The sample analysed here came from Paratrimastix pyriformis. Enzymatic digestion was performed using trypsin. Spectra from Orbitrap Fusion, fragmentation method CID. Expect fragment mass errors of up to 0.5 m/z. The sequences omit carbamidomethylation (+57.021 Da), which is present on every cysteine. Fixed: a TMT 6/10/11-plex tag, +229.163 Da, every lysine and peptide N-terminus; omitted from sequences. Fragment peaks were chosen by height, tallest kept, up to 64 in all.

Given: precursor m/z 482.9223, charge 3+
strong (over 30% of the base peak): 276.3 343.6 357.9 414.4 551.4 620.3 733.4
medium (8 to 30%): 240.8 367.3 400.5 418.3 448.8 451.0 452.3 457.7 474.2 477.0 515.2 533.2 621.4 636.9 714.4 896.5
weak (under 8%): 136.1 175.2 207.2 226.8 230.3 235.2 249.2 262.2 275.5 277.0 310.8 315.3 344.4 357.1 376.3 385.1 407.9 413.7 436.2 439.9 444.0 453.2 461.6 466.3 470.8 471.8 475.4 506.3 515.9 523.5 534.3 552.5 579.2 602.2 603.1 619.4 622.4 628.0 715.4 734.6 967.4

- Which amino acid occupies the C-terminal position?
  Arginine (R).

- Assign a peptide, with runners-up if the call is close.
  LHAYLSDQDR (0.99)

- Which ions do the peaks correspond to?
  175.2 y1, 418.3 y3, 533.2 y4, 620.3 y5, 310.8 y5++, 733.4 y6, 367.3 y6++, 896.5 y7, 967.4 y8, 240.8 b2++, 551.4 b3, 276.3 b3++, 714.4 b4, 357.9 b4++, 414.4 b5++, 457.7 b6++, 636.9 b9++, 315.3 a1, 452.3 a2, 448.8 y7++ or b6-H2O++, 515.2 y4-H2O or b7++, 477.0 parent-H2O+++, 136.1 imm Y, 534.3 y4 isotope, 552.5 b3 isotope, 621.4 y5 isotope